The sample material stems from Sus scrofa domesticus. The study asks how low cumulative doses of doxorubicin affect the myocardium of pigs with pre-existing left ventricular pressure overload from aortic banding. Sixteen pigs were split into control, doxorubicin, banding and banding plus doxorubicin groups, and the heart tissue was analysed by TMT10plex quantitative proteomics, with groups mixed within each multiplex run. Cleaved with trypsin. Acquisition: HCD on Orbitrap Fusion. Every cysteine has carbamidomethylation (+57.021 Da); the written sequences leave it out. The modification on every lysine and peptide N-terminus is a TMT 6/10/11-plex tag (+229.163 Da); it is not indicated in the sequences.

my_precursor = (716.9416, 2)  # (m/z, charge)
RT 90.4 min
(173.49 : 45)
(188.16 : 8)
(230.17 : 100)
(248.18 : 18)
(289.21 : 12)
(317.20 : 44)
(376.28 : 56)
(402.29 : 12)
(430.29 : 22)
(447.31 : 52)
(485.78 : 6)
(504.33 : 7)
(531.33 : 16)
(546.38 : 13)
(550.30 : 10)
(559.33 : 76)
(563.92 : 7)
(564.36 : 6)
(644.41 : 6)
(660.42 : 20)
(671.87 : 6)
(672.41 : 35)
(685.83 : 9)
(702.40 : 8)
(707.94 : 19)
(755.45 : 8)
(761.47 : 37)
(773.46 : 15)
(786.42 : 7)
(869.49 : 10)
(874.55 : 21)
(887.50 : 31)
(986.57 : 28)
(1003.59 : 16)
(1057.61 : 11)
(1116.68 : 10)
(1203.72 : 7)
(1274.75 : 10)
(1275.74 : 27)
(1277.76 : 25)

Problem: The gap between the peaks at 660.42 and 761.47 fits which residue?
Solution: They sit 101.05 apart, and that matches threonine (T) (residue mass 101.05).

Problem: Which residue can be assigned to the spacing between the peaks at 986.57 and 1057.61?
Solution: The residue matching the gap of 71.04 is alanine (A), residue mass 71.04.

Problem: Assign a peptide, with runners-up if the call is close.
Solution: SLEITNVAK (very high)

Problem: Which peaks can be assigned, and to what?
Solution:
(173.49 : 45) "n/a"
(188.16 : 8) "n/a"
(230.17 : 100) "intact tag"
(248.18 : 18) "n/a"
(289.21 : 12) "a1"
(317.20 : 44) "b1"
(376.28 : 56) "y1"
(402.29 : 12) "a2"
(430.29 : 22) "b2"
(447.31 : 52) "y2"
(485.78 : 6) "n/a"
(504.33 : 7) "n/a"
(531.33 : 16) "a3"
(546.38 : 13) "y3"
(550.30 : 10) "n/a"
(559.33 : 76) "b3"
(563.92 : 7) "n/a"
(564.36 : 6) "n/a"
(644.41 : 6) "a4"
(660.42 : 20) "y4"
(671.87 : 6) "n/a"
(672.41 : 35) "b4"
(685.83 : 9) "n/a"
(702.40 : 8) "n/a"
(707.94 : 19) "prec-H2O^2"
(755.45 : 8) "b5-H2O"
(761.47 : 37) "y5"
(773.46 : 15) "b5"
(786.42 : 7) "n/a"
(869.49 : 10) "b6-H2O"
(874.55 : 21) "y6"
(887.50 : 31) "b6"
(986.57 : 28) "b7"
(1003.59 : 16) "y7"
(1057.61 : 11) "b8"
(1116.68 : 10) "y8"
(1203.72 : 7) "n/a"
(1274.75 : 10) "n/a"
(1275.74 : 27) "n/a"
(1277.76 : 25) "n/a"

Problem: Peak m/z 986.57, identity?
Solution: It is b7 at m/z 986.57: the first 7 residues (SLEITNV), charge 1+.

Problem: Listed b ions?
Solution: b1, b2, b3, b4, b5, b6, b7 and b8.

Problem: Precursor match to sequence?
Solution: Theoretical m/z 716.9424; mass error -1.1 ppm.